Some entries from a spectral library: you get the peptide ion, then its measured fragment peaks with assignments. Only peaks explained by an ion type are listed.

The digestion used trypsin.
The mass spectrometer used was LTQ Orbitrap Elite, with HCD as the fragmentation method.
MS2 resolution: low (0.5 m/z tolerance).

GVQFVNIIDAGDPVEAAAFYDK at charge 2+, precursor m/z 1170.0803
pic 285.16 intensité 100 [b3]
pic 404.20 intensité 27 [a4]
pic 432.23 intensité 63 [b4]
pic 531.27 intensité 29 [b5]
pic 572.24 intensité 42 [y4]
pic 625.38 intensité 25 [y5-H2O]
pic 643.39 intensité 50 [y5]
pic 644.33 intensité 20 [y5 iso1]
pic 714.45 intensité 21 [y6]
pic 741.40 intensité 30 [b7-NH3]
pic 758.43 intensité 42 [b7]
pic 914.54 intensité 25 [y8]
pic 1110.65 intensité 90 [y10]
pic 1282.72 intensité 41 [y12]
pic 1283.65 intensité 37 [y12 iso1]
pic 1353.75 intensité 25 [y13]
pic 1468.75 intensité 45 [y14]
pic 1469.71 intensité 35 [y14 iso1]
pic 1581.83 intensité 43 [y15]
pic 1582.85 intensité 43 [y15 iso1]
Estimated confidence: very high, 99%

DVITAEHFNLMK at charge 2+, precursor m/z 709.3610
pic 129.12 intensité 23 [y1-H2O]
pic 147.16 intensité 34 [y1]
pic 187.06 intensité 100 [a2]
pic 197.09 intensité 12 [b2-H2O]
pic 215.11 intensité 96 [b2]
pic 278.22 intensité 20 [y2]
pic 328.15 intensité 18 [b3]
pic 411.24 intensité 19 [b4-H2O]
pic 429.26 intensité 17 [b4]
pic 505.23 intensité 23 [y4]
pic 545.95 intensité 74 [y9++]
pic 602.27 intensité 25 [y10++]
pic 652.48 intensité 32 [y5]
pic 653.47 intensité 12 [y5 iso1]
pic 700.35 intensité 16 [precursor-H2O++]
pic 772.35 intensité 14 [y6-NH3]
pic 789.46 intensité 41 [y6]
pic 790.46 intensité 14 [y6 iso1]
pic 918.55 intensité 28 [y7]
pic 989.53 intensité 37 [y8]
pic 990.59 intensité 17 [y8 iso1]
pic 1090.61 intensité 85 [y9]
pic 1091.64 intensité 30 [y9 iso1]
pic 1140.67 intensité 14 [b10]
pic 1203.73 intensité 31 [y10]
pic 1204.68 intensité 18 [y10 iso1]
Estimated confidence: very high, 99%